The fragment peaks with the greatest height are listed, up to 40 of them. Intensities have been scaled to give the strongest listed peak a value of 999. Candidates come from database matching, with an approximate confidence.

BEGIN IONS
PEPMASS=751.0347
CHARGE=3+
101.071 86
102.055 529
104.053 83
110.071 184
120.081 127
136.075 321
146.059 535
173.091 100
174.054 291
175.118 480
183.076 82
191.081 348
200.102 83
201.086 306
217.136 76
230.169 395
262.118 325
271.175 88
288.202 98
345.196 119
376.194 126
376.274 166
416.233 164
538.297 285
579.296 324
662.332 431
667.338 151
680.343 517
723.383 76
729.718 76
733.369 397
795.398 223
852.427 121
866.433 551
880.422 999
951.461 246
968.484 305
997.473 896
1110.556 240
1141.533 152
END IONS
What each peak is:
175.118,y(1)+
288.202,y(2)+
538.297,y(4)+
667.338,y(5)+
795.398,y(6)+
866.433,y(7)+
997.473,y(8)+
1110.556,y(9)+
345.196,b(1)+
416.233,b(2)+
579.296,b(3)+
680.343,b(4)+
880.422,b(6)+
951.461,b(7)+
1141.533,b(8)+
271.175,y(2)-NH3+
662.332,b(4)-H2O+
733.369,b(5)-H2O+
852.427,a(6)+
173.091,internal TA
183.076,internal AE-H2O
200.102,internal AQ
201.086,internal AE
262.118,internal AW(+3.99)
101.071,immonium Q
102.055,immonium E
104.053,immonium M
136.075,immonium Y
230.169,tag ion
Top candidate: (+229.16)-DAYTAEAW(+3.99)IMAQESYLR
ID confidence: 0.90
Error: -0.3 ppm; Matched intensity: 79%; Cleavages seen: 14 of 16; Organism: Nematostella vectensis; Order not fixed by the main ion series: A5-E6, S14-Y15

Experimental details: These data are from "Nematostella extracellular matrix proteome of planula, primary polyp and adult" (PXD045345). The sample was obtained from Nematostella vectensis. Sample conditions: material: decellularized mesoglea (extracellular matrix). Proteolysis: trypsin. The measurements were made on Q Exactive.